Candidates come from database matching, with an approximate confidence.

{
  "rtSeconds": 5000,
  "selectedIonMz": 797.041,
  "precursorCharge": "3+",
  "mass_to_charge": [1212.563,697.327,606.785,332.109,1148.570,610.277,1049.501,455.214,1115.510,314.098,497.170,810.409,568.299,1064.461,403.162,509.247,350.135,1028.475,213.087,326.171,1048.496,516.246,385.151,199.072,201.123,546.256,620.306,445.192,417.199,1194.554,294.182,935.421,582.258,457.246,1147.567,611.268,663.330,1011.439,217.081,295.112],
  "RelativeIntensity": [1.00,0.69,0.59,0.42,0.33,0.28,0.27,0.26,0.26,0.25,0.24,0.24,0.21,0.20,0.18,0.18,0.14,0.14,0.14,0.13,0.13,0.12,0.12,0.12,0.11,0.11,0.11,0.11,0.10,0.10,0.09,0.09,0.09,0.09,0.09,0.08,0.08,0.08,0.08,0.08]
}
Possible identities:
1. SDFM[Oxidation]LPDLELPSW[Dioxidation]LSTGNYR (90%)
Mods: oxidation on M4 and dioxidation on W13; Calculated monoisotopic mass: 2388.0944 Da; Intensity explained: 67%; Backbone bonds with an ion: 10 of 19
Fragment assignments: 201.123 is LS internal, 213.087 is PD internal, 295.112 is FM[Oxidation] internal, 326.171 is LPD internal, 350.135 is b3, 385.151 is PSW[Dioxidation]-18 internal, 403.162 is PSW[Dioxidation] internal, 455.214 is PDLE internal, 497.170 is b4, 509.247 is y4, 516.246 is LPSW[Dioxidation] internal, 546.256 is b5-64, 568.299 is PDLEL internal, 606.785 is y10^2+, 663.330 is y11^2+, 697.327 is y6, 810.409 is y7, 935.421 is b8, 1028.475 is y8, 1064.461 is b9, 1115.510 is y9, 1194.554 is y10-18, 1212.563 is y10

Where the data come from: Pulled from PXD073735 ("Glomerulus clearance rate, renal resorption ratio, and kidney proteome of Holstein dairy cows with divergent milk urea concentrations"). Sample organism: Bos taurus. Sample details: strain: German Holstein; material: kidney cortex and medulla; medium: total mixed ration, 15% crude protein. The peptides result from digestion with trypsin. Run on Q Exactive HF.